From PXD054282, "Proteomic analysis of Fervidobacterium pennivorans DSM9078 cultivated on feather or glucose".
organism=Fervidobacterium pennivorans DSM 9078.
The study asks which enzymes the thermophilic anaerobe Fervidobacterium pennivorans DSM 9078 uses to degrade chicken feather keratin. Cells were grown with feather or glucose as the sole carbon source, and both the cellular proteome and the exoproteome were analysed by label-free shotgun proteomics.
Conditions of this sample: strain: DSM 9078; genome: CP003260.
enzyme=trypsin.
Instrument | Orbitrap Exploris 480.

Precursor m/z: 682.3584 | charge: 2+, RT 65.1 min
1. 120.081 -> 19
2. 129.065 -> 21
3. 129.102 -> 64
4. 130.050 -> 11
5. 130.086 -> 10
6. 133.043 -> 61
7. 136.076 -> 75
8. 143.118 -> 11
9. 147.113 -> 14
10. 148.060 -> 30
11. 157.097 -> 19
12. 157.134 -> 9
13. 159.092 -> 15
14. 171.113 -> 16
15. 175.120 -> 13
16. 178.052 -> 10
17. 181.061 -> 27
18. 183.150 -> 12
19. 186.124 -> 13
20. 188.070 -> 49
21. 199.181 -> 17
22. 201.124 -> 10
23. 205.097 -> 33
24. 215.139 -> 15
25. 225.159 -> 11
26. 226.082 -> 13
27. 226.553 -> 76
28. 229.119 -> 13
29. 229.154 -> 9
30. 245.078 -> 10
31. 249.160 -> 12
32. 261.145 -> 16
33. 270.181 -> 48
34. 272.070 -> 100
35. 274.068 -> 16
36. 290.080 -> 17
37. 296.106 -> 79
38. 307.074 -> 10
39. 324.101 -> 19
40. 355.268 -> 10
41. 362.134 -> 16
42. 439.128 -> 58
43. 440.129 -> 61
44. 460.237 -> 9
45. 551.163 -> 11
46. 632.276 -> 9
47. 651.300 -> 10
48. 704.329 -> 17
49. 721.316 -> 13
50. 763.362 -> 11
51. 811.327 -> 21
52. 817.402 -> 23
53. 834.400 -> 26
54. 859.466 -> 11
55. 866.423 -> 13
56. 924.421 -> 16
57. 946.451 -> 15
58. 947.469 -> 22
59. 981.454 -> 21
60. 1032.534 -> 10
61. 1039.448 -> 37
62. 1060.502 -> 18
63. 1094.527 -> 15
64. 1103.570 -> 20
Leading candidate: VGIIDYDKQALE
Probability: 99%
Mods: none; Chemical formula: C61H98N14O21; Monoisotopic mass: 1362.7031 Da; Bond coverage: 8 of 11; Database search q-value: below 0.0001; From protein: Short-chain dehydrogenase (Ferpe_0485, H9UAT0); Position in protein: 33-44; Species: Fervidobacterium pennivorans; Order not shown by the fragments: V1-G2, Y6-K8
Fragment matches: 129.102 (a2), 130.050 (y1-18), 136.076 (imm Y), 148.060 (y1), 157.097 (b2), 261.145 (y2), 270.181 (b3), 460.237 (y4), 866.423 (y7), 981.454 (y8), 1032.534 (b9), 1094.527 (y9), 1103.570 (b10)